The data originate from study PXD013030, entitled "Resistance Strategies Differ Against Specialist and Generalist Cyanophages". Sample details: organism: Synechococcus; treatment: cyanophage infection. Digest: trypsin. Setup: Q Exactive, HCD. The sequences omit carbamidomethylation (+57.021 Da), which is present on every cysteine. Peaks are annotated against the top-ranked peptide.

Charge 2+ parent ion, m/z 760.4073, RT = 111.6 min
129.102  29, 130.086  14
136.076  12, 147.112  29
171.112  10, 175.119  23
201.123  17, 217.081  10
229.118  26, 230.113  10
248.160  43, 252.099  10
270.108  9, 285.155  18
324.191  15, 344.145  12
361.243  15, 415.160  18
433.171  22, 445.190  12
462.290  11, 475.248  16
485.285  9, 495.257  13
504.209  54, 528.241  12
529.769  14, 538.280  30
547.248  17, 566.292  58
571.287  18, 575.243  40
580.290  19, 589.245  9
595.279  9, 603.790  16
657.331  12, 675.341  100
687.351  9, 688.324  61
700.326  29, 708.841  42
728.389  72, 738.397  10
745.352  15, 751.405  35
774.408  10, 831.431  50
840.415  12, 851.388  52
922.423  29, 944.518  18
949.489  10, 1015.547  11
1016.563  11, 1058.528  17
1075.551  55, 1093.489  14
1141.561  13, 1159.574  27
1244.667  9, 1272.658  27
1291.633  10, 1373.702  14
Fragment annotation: 147.112 (y1 +K); 248.160 (y2 +T); 361.243 (y3 +L); 462.290 (y4 +T); 230.113 (b2 +TQ); 485.285 (b4 +VR); 840.415 (b7 +PEE); 1058.528 (b9 +FA); 529.769 (b9^2+); 1159.574 (b10 +T); 580.290 (b10^2+); 1272.658 (b11 +L); 1373.702 (b12 +T); 687.351 (b12^2+); 129.102 (y1-H2O); 130.086 (y1-NH3); 1141.561 (b10-H2O); 571.287 (b10-H2O^2+); 1244.667 (a11); 751.405 (parent-H2O^2+)
Proposed peptide: TQVRPEEFATLTK
Chance of being right: 99%
Elemental formula: C67H110N18O22; Precursor mass error: -2.7 ppm; Bonds covered: 7 of 12; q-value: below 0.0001; Neutral mass: 1518.800 Da; Order taken from the database: T1-Q2, V3-R4, P5-E7, F8-A9